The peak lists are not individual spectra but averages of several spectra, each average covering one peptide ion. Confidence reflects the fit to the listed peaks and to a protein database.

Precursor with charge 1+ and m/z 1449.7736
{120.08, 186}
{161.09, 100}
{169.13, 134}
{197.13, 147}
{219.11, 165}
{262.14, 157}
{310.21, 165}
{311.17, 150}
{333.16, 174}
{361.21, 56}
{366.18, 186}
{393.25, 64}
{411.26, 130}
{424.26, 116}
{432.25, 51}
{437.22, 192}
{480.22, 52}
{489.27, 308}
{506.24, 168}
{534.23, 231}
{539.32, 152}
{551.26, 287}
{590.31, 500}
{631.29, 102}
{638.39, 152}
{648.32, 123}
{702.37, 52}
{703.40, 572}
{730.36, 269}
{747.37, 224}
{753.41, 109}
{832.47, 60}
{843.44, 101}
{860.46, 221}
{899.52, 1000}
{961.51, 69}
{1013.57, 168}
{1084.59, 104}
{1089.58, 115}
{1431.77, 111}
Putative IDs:
1. AFFANPVLTGAVDK 99%
Elemental formula: C68H104N16O19
Calculated mass: 1448.7664 Da
Matched intensity: 87%
Residues whose order the peaks leave open: A1-F2, D13-K14
Fragment annotation: 262.14: y2 | 361.21: y3 | 432.25: y4 | 489.27: y5 | 590.31: y6 | 703.40: y7 | 899.52: y9 | 1013.57: y10 | 1084.59: y11 | 219.11: b2 | 366.18: b3 | 437.22: b4 | 551.26: b5 | 648.32: b6 | 747.37: b7 | 860.46: b8 | 961.51: b9 | 1089.58: b11 | 730.36: b7-NH3 | 843.44: b8-NH3 | 832.47: a8 | 1431.77: prec-H2O | 169.13: internal PV-CO | 197.13: internal PV | 310.21: internal PVL | 311.17: internal NPV | 333.16: internal FAN | 411.26: internal PVLT | 424.26: internal NPVL | 480.22: internal FFAN | 539.32: internal PVLTGA | 120.08: immonium F

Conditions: Sample organism: Escherichia coli. Fragmentation type: HCD.